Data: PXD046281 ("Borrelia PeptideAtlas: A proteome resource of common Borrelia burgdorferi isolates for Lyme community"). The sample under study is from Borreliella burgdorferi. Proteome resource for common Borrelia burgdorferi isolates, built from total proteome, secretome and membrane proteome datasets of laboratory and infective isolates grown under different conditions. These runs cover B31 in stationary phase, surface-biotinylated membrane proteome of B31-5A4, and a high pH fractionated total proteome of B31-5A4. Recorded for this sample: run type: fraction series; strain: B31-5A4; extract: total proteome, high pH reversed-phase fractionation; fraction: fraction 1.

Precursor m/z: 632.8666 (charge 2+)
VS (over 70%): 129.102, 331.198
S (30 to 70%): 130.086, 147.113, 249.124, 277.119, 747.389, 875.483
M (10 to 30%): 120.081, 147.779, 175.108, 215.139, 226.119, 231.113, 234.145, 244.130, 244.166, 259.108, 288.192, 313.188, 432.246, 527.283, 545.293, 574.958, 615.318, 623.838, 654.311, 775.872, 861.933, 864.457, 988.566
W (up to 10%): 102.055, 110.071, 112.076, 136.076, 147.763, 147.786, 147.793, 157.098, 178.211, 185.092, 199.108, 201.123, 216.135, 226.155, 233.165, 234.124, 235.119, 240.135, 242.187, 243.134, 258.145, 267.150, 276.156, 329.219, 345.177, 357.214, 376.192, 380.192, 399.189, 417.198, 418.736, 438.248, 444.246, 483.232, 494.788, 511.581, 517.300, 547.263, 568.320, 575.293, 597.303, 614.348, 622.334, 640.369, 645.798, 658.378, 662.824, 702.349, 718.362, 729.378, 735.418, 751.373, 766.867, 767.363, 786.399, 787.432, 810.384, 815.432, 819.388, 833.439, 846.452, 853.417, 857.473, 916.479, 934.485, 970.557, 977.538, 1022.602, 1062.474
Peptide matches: unidentified
Neutral mass: 1263.719 Da